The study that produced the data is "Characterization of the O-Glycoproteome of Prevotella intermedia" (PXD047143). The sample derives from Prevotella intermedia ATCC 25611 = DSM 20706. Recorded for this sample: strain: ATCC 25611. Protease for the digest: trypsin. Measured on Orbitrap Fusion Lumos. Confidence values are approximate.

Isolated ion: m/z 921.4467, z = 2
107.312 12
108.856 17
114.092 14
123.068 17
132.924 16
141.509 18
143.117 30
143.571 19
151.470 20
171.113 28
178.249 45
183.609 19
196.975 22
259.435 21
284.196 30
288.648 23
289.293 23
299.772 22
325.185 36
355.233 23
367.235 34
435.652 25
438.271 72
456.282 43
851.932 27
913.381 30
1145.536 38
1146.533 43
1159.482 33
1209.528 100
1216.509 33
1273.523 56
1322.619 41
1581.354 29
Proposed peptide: AVLTALGGVM(+15.99)GDYM(+15.99)AQGR (prob. 0.90)
Modified residues: oxidation on M10 and oxidation on M14 | Theoretical neutral mass: 1840.8812 Da | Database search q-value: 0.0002 | Neutral mass: 1840.879 Da | Order taken from the database: A1-V2, T4-A5, V9-M10, G11-R18
Fragment ions:
107.312 12 unassigned
108.856 17 unassigned
114.092 14 unassigned
123.068 17 unassigned
132.924 16 unassigned
141.509 18 unassigned
143.117 30 a_2
143.571 19 unassigned
151.470 20 unassigned
171.113 28 b_2
178.249 45 unassigned
183.609 19 unassigned
196.975 22 unassigned
259.435 21 unassigned
284.196 30 b_3
288.648 23 unassigned
289.293 23 unassigned
299.772 22 unassigned
325.185 36 unassigned
355.233 23 unassigned
367.235 34 b_4-H2O
435.652 25 unassigned
438.271 72 b_5-H2O
456.282 43 b_5
851.932 27 unassigned
913.381 30 y_8
1145.536 38 unassigned
1146.533 43 unassigned
1159.482 33 y_10
1209.528 100 y_12-CH4SO
1216.509 33 y_11
1273.523 56 y_12
1322.619 41 y_13-CH4SO
1581.354 29 unassigned